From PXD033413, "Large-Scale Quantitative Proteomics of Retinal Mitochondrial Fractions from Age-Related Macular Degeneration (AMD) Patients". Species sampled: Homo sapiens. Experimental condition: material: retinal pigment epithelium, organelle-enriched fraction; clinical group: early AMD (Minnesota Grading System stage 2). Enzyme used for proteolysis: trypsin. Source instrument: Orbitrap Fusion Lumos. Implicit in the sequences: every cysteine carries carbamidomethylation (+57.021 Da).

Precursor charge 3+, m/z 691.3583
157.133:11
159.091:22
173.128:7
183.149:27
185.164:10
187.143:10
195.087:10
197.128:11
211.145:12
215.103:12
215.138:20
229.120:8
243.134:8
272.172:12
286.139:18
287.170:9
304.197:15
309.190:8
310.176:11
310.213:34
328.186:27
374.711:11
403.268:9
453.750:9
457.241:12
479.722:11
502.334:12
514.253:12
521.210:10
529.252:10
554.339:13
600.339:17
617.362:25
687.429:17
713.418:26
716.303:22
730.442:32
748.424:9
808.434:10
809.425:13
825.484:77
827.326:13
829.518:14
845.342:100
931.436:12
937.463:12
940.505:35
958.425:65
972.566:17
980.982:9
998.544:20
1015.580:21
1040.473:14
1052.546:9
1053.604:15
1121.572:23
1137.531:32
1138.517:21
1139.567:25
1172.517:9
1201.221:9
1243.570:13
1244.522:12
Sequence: GHYTEGAELVDAVLDVVR[+0.9840]K
Probability: 0.90
Next best: none close
Calculated mass: 2071.0586 Da
Precursor mass error: -2.7 ppm
Intensity explained: 44%
Backbone bonds with an ion: 12 of 18
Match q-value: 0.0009
Residues the ladder does not order: G1-H2, Y3-A7, R18-K19
Fragment annotation: 304.197: y2, 403.268: y3, 502.334: y4, 617.362: y5, 309.190: y5^2+, 730.442: y6, 829.518: y7, 1015.580: y9, 195.087: b2, 716.303: b7, 845.342: b8, 958.425: b9, 479.722: b9^2+, 529.252: b10^2+, 1172.517: b11, 1243.570: b12, 287.170: y2-NH3, 600.339: y5-NH3, 713.418: y6-NH3, 998.544: y9-NH3, 827.326: b8-H2O, 286.139: int VDA, 328.186: int LVD